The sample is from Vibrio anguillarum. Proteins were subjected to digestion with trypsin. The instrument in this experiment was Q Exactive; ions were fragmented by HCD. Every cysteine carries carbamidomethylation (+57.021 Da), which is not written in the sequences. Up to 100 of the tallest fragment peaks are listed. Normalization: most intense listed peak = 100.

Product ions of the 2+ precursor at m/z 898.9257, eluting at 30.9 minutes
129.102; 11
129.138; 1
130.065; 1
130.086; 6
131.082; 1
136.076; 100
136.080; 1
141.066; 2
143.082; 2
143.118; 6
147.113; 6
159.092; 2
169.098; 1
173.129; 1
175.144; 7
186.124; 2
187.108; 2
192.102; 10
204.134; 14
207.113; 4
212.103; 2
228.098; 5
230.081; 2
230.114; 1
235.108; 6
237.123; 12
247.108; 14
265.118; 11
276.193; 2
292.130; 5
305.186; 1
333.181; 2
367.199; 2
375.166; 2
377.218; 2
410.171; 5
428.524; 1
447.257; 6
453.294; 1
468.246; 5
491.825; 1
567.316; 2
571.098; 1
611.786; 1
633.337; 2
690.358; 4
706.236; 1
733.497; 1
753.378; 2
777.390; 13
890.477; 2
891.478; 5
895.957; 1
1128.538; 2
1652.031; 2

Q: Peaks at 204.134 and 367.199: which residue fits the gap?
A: The gap equals 163.065 and corresponds to tyrosine (Y), which has a residue mass of 163.063.

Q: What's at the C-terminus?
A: K (lysine).

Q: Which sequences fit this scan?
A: YTYAGIGGNFGEVTYGK
P(correct): 0.90

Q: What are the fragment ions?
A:
mz,ion
147.11,y1
204.13,y2
367.20,y3
468.25,y4
567.32,y5
753.38,y7
1128.54,y11
265.12,b2
129.10,y1-H2O
130.09,y1-NH3
186.12,y2-H2O
187.11,y2-NH3
247.11,b2-H2O
410.17,b3-H2O
237.12,a2
207.11,int(YA-CO)
235.11,int(YA)
292.13,int(YAG)
136.08,imm. Y

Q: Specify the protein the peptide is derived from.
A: Outer membrane protein U (Q5QFW1), residues 97 to 113; number of other genes with the same peptide: 3.